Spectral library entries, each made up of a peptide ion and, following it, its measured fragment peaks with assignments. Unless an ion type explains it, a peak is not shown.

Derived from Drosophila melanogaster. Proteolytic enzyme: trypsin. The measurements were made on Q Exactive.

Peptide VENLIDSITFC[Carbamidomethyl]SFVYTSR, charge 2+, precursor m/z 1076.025
120.081 123 imm. F
136.075 59 imm. Y
175.118 88 y1
200.140 145 int NL-CO
201.124 143 a2
228.134 82 int NL
229.118 315 b2
244.091 128 int EN
262.150 66 y2
341.217 131 int NLI
343.161 896 b3
357.175 130 int ENL
363.197 212 y3
428.252 383 a4
456.246 535 b4
470.262 54 int ENLI
526.264 527 y4
541.334 56 a5
569.331 90 b5
625.330 69 y5
753.381 76 b7-H2O
754.354 67 b7-NH3
772.388 63 y6
859.416 197 y7
1019.458 501 y8
1166.521 555 y9
1267.580 999 y10
1380.660 104 y11
1467.675 265 y12
1582.721 523 y13
1695.783 104 y14
P(correct): 99%

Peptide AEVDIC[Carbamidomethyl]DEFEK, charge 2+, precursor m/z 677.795
102.055 97 imm. E
147.113 166 y1
173.092 707 a2
201.087 999 b2
274.120 76 int IC[Carbamidomethyl]
276.156 57 y2
405.107 83 int C[Carbamidomethyl]DE
415.180 120 b4
423.221 143 y3
552.264 83 y4
667.294 206 y5
827.324 667 y6
940.406 479 y7
1055.432 608 y8
1154.494 410 y9
P(correct): 99%

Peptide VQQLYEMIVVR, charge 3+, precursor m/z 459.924
102.055 118 imm. E
104.053 262 imm. M
136.076 919 imm. Y
175.120 564 y1
228.133 208 b2
242.149 62 int QL
274.186 130 y2
339.166 88 b3-NH3
356.192 295 b3
373.256 999 y3
469.276 108 b4
486.340 742 y4
617.379 349 y5
P(correct): 99%

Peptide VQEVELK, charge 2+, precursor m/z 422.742
102.055 76 imm. E
129.102 646 y1-H2O
130.086 286 y1-NH3
147.112 547 y1
201.124 80 int EV-CO
211.107 460 b2-NH3
228.134 564 b2
229.118 316 int EV
243.134 131 int EL
260.197 999 y2
357.174 140 b3
358.160 273 int EVE
364.200 127 y6-H2O^2+
371.228 284 y3-H2O
389.238 199 y3
488.307 289 y4
599.342 268 y5-H2O
617.346 590 y5
728.383 965 y6-NH3
745.409 221 y6
P(correct): 99%